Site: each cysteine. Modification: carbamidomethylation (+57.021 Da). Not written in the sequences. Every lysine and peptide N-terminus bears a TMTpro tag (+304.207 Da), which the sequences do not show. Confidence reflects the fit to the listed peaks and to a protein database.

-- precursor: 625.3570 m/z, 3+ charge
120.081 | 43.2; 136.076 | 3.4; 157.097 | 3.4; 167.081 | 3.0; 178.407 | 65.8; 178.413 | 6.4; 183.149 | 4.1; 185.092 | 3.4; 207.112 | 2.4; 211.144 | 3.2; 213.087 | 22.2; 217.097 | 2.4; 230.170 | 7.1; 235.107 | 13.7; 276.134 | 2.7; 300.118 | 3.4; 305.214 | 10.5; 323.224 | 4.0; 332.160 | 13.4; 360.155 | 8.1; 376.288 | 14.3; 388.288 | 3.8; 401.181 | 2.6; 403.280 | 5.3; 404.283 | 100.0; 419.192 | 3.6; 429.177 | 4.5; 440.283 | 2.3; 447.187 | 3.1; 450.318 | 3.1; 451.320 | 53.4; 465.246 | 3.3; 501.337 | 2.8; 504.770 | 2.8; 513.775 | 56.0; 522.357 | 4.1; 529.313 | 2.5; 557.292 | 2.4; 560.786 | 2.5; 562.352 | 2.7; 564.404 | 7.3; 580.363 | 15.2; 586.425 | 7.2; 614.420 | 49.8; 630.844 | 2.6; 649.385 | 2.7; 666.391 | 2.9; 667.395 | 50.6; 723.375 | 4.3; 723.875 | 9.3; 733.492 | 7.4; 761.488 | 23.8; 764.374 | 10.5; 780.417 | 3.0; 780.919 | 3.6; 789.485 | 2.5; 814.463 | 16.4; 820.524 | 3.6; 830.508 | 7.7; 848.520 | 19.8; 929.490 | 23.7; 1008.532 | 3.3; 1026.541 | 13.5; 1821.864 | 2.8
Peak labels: 451.320 (y1+ +K), 580.363 (y2+ +E), 667.395 (y3+ +S), 814.463 (y4+ +F), 929.490 (y5+ +N(+0.98)), 465.246 (y5++), 1026.541 (y6+ +P), 513.775 (y6++), 557.292 (y7++ +S), 404.283 (b1+ +V), 501.337 (b2+ +P), 614.420 (b3+ +L), 761.488 (b4+ +F), 848.520 (b5+ +S), 562.352 (y2-H2O+), 649.385 (y3-H2O+), 1008.532 (y6-H2O+), 504.770 (y6-H2O++), 830.508 (b5-H2O+), 376.288 (a1+), 586.425 (a3+), 733.492 (a4+), 820.524 (a5+), 157.097 (internal SP-CO), 167.081 (internal SP-H2O), 183.149 (internal PL-CO), 185.092 (internal SP), 207.112 (internal FS-CO), 211.144 (internal PL), 213.087 (internal PN(+0.98)), 217.097 (internal FS-H2O), 235.107 (internal FS), 300.118 (internal SPN(+0.98)), 332.160 (internal FSP), 360.155 (internal PN(+0.98)F), 447.187 (internal FSPN(+0.98)), 120.081 (imm(F)), 305.214 (tag ion)
What it could be:
* VPLFSPN(+0.98)FSEK [99%]
PTMs: deamidation on N7
Chemical formula: C76[13C]14H138N14[15N]4O24
Monoisotopic mass: 1873.0482 Da
Mass error: +0.5 ppm
Backbone bonds with an ion: 10 of 10
Species: Homo sapiens
Neutral mass: 1873.049 Da
Order not shown by the fragments: none

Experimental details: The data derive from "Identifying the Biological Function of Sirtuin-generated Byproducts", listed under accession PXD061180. Material from Homo sapiens was analysed. HCT116 NP-40 lysates treated 30 min with 1 mM metabolite or water, heated 48-58 °C, soluble fraction pooled, SP3 trypsin/LysC digestion, TMTpro labelling, basic RP fractionation (12 fractions), nanoLC-MS/MS on Orbitrap Fusion Lumos, HCD MS2. The sample: strain: HCT116; material: cell lysate; extract: soluble fraction after 48-58 °C heat gradient; multiplexed treatments: water control, O-acetyl-ADP-ribose, ADP-ribose, nicotinamide, NAD, AMP (1 mM each). The sample was digested using trypsin. How were the spectra acquired? On Orbitrap Fusion Lumos, using HCD.